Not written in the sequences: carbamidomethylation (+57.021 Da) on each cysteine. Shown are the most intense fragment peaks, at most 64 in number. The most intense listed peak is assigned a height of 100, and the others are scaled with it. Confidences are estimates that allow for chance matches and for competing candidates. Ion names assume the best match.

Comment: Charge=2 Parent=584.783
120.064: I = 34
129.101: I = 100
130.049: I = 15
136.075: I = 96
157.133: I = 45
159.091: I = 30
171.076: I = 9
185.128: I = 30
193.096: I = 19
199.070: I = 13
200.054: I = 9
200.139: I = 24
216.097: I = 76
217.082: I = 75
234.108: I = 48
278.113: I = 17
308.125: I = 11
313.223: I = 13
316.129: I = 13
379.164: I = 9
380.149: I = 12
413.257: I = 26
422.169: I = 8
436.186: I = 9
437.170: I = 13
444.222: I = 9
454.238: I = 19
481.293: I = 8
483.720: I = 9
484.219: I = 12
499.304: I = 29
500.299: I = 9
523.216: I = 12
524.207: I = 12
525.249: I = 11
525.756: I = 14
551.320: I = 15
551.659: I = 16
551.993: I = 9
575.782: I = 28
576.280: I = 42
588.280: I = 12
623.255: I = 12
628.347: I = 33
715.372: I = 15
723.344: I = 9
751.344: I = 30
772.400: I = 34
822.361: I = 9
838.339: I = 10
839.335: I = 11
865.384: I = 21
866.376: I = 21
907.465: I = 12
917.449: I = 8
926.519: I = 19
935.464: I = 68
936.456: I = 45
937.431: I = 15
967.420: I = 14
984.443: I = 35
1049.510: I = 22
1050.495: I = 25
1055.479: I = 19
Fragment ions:
120.064 → y(1) +T
234.108 → y(2) +N
984.443 → y(8)
1055.479 → y(9) +A
185.128 → b(2) +LA
313.223 → b(3) +K
499.304 → b(4) +W
628.347 → b(5) +E
715.372 → b(6) +S
772.400 → b(7) +G
935.464 → b(8) +Y
1049.510 → b(9) +N
525.249 → b(9)²⁺
216.097 → y(2)-H2O
217.082 → y(2)-NH3
379.164 → y(3)-H2O
380.149 → y(3)-NH3
436.186 → y(4)-H2O
437.170 → y(4)-NH3
523.216 → y(5)-H2O
524.207 → y(5)-NH3
838.339 → y(7)-H2O
839.335 → y(7)-NH3
967.420 → y(8)-NH3
483.720 → y(8)-H2O²⁺
484.219 → y(8)-NH3²⁺
481.293 → b(4)-H2O
917.449 → b(8)-H2O
157.133 → a(2)
907.465 → a(8)
575.782 → prec-H2O²⁺
576.280 → prec-NH3²⁺
200.139 → int AK
278.113 → int YN
308.125 → int SGY
316.129 → int WE
422.169 → int SGYN
444.222 → int KWE
136.075 → imm(Y)
159.091 → imm(W)
525.756 → b(9)²⁺ isotope
Proposed peptide: LAKWESGYNT (0.99)
PTMs: none | Monoisotopic mass: 1167.5560 Da | Explained intensity: 68% | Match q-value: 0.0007 | Protein match: Lysozyme C (LYZ, P61626) | Location: 49-58 | Precursor neutral mass: 1167.551 Da | Order not fixed by the main ion series: none

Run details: The sample material stems from Homo sapiens. Sample conditions: material: tear fluid; extract: endogenous peptides (10 kDa filtrate). Measurement was carried out with no protease digestion. Acquisition details: instrument Orbitrap Eclipse, fragmentation HCD.